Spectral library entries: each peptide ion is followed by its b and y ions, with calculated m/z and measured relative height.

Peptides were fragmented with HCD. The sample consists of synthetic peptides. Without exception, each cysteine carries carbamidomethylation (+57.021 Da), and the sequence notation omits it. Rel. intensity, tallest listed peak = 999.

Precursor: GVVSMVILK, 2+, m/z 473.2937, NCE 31
147.113 90 y1
157.097 400 b2
256.166 70 b3
260.197 160 y2
373.281 150 y3
395.249 40 y7++
472.349 110 y4
603.390 250 y5
690.422 999 y6
789.490 849 y7

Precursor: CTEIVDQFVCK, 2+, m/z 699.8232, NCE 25
147.113 180 y1
262.086 445 b2
307.143 349 y2
391.128 626 b3
406.212 144 y3
504.212 361 b4
553.280 132 y4
603.281 72 b5
681.339 156 y5
718.308 48 b6
796.366 590 y6
895.434 999 y7
993.435 84 b8
1008.518 433 y8
1092.503 48 b9
1137.561 554 y9
1238.609 60 y10

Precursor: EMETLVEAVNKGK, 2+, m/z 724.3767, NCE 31
147.113 130 y1
204.134 130 y2
261.090 240 b2
332.229 110 y3
390.133 120 b3
446.272 250 y4
491.181 120 b4
529.814 140 y10++
545.341 190 y5
594.335 210 y11++
604.265 110 b5
616.378 350 y6
659.855 100 y12++
703.333 40 b6
745.420 799 y7
844.489 999 y8
903.413 40 b8
957.573 380 y9
1058.620 380 y10
1187.663 230 y11

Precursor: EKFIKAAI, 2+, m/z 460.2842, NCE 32
132.102 844 y1
203.139 408 y2
258.145 113 b2
394.737 141 b7++
395.763 295 y7++
402.271 999 y4
405.213 253 b3
515.355 464 y5
518.297 84 b4
646.392 56 b5
662.424 732 y6
717.429 70 b6
788.466 113 b7

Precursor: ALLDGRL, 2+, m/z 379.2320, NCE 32
185.128 230 b2
287.171 20 y5++
345.224 779 y3
460.251 959 y4
573.336 999 y5
686.420 60 y6

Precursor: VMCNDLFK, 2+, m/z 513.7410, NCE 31
147.113 70 y1
231.116 90 b2
294.181 100 y2
398.687 40 y6++
407.265 70 y3
464.207 150 y7++
522.292 50 y4
636.335 140 y5
796.366 999 y6
927.406 470 y7

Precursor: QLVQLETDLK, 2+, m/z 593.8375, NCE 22
147.113 210 y1
242.150 729 b2
260.197 579 y2
341.218 500 b3
375.224 140 y3
423.732 509 y7++
469.277 80 b4
473.266 519 y8++
476.271 529 y4
529.808 30 y9++
582.361 70 b5
605.314 979 y5
711.404 30 b6
718.398 999 y6
846.457 939 y7
927.478 110 b8
945.525 949 y8
1040.562 30 b9
1058.609 60 y9

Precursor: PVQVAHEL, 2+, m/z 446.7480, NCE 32
132.102 679 y1
197.128 949 b2
316.679 350 b6++
325.187 500 b3
381.201 220 b7++
398.203 999 y3
424.255 220 b4
469.241 519 y4
495.293 350 b5
568.309 360 y5
632.352 160 b6
696.367 480 y6
761.394 130 b7
795.436 539 y7

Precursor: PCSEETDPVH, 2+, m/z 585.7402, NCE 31
156.077 999 y1
255.145 60 y2
258.091 340 b2
345.123 50 b3
352.198 400 y3
467.225 60 y4
474.165 70 b4
537.214 40 y9++
568.273 70 y5
603.208 70 b5
697.315 60 y6
704.256 30 b6
819.283 300 b7
826.358 40 y7
913.390 360 y8
1015.404 100 b9
1073.420 200 y9

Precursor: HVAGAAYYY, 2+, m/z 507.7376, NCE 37
182.081 589 y1
237.135 440 b2
308.172 90 b3
345.145 200 y2
365.193 60 b4
436.230 270 b5
507.267 999 b6
670.331 380 b7
833.394 30 b8

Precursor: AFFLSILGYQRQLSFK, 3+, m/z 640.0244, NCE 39
147.113 440 y1
219.113 999 b2
294.181 390 y2
366.181 270 b3
381.213 330 y3
453.761 20 y7++
479.265 10 b4
494.297 70 y4
535.293 50 y8++
563.804 220 y9++
620.346 360 y10++
622.356 40 y5
676.888 140 y11++
720.404 360 y12++
776.946 140 y13++
778.457 140 y6
850.480 100 y14++
906.516 150 y7
1069.579 140 y8
1126.600 829 y9
1239.684 509 y10
1352.769 70 y11
1439.801 160 y12

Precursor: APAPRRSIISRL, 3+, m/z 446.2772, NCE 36
132.102 200 y1
169.097 999 b2
325.198 300 b6++
368.714 200 b7++
375.235 399 y3
422.772 100 y7++
488.319 599 y4
525.314 300 b10++
549.349 300 y9++
584.867 300 y10++
601.403 300 y5
633.394 399 y11++
688.435 399 y6

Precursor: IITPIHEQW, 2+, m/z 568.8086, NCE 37
205.097 280 y1
227.175 999 b2
328.223 110 b3
333.156 140 y2
405.201 70 y6++
425.276 10 b4
462.198 40 y3
599.257 749 y4
712.341 80 y5
809.394 310 y6
910.442 310 y7
1023.526 30 y8